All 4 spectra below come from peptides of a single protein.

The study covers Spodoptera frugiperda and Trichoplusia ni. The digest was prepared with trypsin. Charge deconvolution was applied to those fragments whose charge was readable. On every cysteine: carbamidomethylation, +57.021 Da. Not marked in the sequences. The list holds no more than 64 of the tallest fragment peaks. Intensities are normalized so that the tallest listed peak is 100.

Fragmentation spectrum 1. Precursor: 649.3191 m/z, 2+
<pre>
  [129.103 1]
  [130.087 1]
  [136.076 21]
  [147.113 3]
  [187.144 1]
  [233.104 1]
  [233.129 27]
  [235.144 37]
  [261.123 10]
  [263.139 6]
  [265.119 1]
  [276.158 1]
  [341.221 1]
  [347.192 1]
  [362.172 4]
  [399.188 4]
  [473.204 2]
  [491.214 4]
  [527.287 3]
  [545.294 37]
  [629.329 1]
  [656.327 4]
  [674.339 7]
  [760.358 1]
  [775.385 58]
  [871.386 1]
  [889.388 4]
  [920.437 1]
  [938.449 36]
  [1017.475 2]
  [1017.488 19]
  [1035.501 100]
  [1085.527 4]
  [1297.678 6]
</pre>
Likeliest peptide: YVPYTEPTAEK 0.99
Peak identities: y1 at 147.113; y2 at 276.158; y3 at 347.192; y5 at 545.294; y6 at 674.339; y7 at 775.385; y8 at 938.449; y9 at 1035.501; b2 at 263.139; y1-H2O at 129.103; y1-NH3 at 130.087; y5-H2O at 527.287; y6-H2O at 656.327; y8-H2O at 920.437; y9-H2O at 1017.488; a2 at 235.144; int. PY-CO at 233.129; int. PY at 261.123; int. YT at 265.119; int. PYT at 362.172; int. EPTA at 399.188; int. PYTE at 491.214; Y immonium at 136.076

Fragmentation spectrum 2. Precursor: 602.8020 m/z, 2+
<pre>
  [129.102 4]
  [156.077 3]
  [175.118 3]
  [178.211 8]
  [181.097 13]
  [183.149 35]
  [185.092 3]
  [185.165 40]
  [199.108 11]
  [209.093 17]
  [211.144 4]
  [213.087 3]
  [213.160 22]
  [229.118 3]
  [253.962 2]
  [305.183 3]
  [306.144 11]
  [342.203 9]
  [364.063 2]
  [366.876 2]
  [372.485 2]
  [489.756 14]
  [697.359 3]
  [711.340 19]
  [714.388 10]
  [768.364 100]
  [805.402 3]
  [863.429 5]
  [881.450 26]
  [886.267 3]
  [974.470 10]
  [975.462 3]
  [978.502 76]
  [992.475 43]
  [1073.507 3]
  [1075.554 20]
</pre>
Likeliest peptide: EPPIGGTTNYR 0.99
Peak identities: y1 at 175.118; y6 at 711.340; y7 at 768.364; y8 at 881.450; y9 at 978.502; y9(2+) at 489.756; y10 at 1075.554; y8-H2O at 863.429; b2-H2O at 209.093; b3-H2O at 306.144; a2 at 199.108; int. PI-CO at 183.149; int. PI at 211.144

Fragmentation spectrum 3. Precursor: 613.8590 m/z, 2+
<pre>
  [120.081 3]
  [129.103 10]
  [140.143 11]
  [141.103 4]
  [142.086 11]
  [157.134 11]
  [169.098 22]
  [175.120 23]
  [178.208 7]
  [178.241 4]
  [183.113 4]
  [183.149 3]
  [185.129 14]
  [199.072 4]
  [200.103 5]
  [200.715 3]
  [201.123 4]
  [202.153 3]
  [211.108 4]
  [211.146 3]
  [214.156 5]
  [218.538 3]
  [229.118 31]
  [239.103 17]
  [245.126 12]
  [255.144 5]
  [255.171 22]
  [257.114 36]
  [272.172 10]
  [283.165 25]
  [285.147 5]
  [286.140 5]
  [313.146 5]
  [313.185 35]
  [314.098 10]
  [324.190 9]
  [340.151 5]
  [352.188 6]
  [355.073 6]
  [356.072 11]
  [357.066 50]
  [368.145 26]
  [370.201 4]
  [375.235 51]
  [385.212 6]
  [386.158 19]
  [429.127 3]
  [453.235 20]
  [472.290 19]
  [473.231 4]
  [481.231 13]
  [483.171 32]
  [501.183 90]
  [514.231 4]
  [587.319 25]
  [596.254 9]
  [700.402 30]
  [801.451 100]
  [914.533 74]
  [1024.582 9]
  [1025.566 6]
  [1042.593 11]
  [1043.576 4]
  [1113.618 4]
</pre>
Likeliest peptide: LAQITLDSIPR 0.99
Peak identities: y1 at 175.120; y2 at 272.172; y4 at 472.290; y5 at 587.319; y6 at 700.402; y7 at 801.451; y8 at 914.533; y9 at 1042.593; b2 at 185.129; b3 at 313.185; y2-NH3 at 255.144; y9-H2O at 1024.582; y9-NH3 at 1025.566; a2 at 157.134

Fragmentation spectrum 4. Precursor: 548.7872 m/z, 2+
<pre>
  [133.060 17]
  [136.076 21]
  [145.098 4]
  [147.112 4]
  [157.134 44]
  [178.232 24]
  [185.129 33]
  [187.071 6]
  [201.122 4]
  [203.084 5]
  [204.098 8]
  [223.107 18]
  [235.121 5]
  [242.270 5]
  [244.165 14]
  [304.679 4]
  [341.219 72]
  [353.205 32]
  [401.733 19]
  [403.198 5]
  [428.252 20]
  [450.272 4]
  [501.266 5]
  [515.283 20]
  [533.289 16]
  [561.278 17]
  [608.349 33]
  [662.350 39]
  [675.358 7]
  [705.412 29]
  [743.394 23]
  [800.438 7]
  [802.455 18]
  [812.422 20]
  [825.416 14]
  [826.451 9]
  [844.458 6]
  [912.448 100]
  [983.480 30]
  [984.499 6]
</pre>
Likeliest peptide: LASYFSSPPK 0.99
Peak identities: y1 at 147.112; y2 at 244.165; y3 at 341.219; y4 at 428.252; y5 at 515.283; y6 at 662.350; y7 at 825.416; y8 at 912.448; y9 at 983.480; b2 at 185.129; a2 at 157.134; Y immonium at 136.076

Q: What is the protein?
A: Uncharacterized protein LOC113508942 isoform X1 (LOC113508942, A0A7E5X5Q3, Trichoplusia ni).